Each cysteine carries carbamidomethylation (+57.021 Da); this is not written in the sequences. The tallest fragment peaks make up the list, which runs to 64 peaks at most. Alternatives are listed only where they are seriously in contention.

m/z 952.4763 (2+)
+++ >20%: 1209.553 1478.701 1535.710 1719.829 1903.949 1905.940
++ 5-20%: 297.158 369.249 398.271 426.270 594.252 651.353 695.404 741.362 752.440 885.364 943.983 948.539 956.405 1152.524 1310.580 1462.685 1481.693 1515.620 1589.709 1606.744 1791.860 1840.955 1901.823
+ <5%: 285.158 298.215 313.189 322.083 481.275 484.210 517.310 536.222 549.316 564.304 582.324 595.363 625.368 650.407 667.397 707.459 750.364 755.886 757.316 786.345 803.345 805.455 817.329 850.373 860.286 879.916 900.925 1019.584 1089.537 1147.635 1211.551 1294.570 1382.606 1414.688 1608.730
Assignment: IALAGPATGPVAQYGDM[Oxidation]QK
Estimated confidence: high, 99%
Alternative assignments: none found
Chemical formula: C83H134N22O27S; Monoisotopic mass: 1902.9509 Da; Explained intensity: 69%; Bond coverage: 11 of 18; Measured neutral mass: 1902.938 Da; Order not shown by the fragments: I1-A2, P6-A7, P10-V11, G15-K19
Ions assigned:
mz,ion
298.22,b3
369.25,b4
398.27,a5
426.27,b5
594.25,y5
695.40,b8
752.44,b9
757.32,y6
885.36,y7
943.98,parent-NH3++
948.54,b11
956.41,y8
1019.58,b12
1147.64,b13
1152.52,y10
1209.55,y11
1310.58,y12
1414.69,y14-CH4SO
1478.70,y14
1535.71,y15
1589.71,y16-NH3
1606.74,y16
1719.83,y17
1903.95,parent

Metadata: Cleaved with trypsin. The instrument used was timsTOF Pro.